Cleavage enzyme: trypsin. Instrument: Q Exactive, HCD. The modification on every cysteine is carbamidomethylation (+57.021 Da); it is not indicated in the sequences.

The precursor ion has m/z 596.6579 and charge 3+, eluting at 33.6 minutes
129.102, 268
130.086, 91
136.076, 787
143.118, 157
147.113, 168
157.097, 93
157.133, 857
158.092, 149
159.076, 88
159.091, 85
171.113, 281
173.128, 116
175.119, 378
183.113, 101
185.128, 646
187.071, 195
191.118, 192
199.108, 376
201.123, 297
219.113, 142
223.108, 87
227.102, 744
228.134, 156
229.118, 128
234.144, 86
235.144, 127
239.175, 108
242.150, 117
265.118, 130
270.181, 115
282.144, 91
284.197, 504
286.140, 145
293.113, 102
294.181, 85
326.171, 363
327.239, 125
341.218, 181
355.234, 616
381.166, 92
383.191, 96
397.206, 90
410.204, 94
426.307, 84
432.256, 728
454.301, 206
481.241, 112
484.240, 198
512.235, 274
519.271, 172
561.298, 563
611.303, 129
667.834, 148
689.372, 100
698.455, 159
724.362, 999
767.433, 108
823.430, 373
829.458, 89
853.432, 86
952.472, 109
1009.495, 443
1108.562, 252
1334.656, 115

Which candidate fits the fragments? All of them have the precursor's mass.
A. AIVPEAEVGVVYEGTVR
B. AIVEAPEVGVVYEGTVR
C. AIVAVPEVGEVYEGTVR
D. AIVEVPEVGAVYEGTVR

Choice C, AIVAVPEVGEVYEGTVR. Match counts for b and y ions: 7 for A, 7 for B, 14 for C and 7 for D.

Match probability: 0.99
Ion assignments:
ion	m/z
internal VG-CO	129.102
imm. Y	136.076
internal VA-CO	143.118
internal VG	157.097
a2	157.133
y1-NH3	158.092
internal GT	159.076
internal VA	171.113
internal TV-CO	173.128
y1	175.119
internal TV-H2O	183.113
b2	185.128
internal GE	187.071
internal PE-CO	199.108
internal TV	201.123
internal PE	227.102
internal EV	229.118
internal YE-CO	265.118
internal VAV	270.181
b3	284.197
internal EVG	286.140
internal YE	293.113
internal VPE	326.171
a4	327.239
b4	355.234
internal PEVG	383.191
internal AVPE	397.206
a5	426.307
y4	432.256
b5	454.301
internal PEVGE	512.235
y5	561.298
internal PEVGEV	611.303
y12²⁺	667.834
y6	724.362
y7	823.430
y8	952.472
y9	1009.495
y10	1108.562
y12	1334.656